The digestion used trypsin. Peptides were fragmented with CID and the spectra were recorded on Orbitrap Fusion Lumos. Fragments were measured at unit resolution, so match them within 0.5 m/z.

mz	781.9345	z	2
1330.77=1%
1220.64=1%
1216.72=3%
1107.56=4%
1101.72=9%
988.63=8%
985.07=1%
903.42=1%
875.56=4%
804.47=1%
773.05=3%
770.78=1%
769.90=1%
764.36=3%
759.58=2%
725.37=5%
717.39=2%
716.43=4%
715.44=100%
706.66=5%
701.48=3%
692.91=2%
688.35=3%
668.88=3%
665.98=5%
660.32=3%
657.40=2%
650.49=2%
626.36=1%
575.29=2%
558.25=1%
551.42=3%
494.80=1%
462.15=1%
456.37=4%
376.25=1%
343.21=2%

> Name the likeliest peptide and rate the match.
{"(+229.16)-LLGFGSALLDNVD": "99%"}

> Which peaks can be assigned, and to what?
b2 (456.37), y5 (575.29), b4 (660.32), y6 (688.35), p-18^2+ (773.05), b6 (804.47), b7 (875.56), b8 (988.63), b9 (1101.72), y11 (1107.56), b10 (1216.72), b11 (1330.77)

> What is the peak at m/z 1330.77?
m/z 1330.77 represents b11, namely the first 11 residues (LLGFGSALLDN), charge 1+.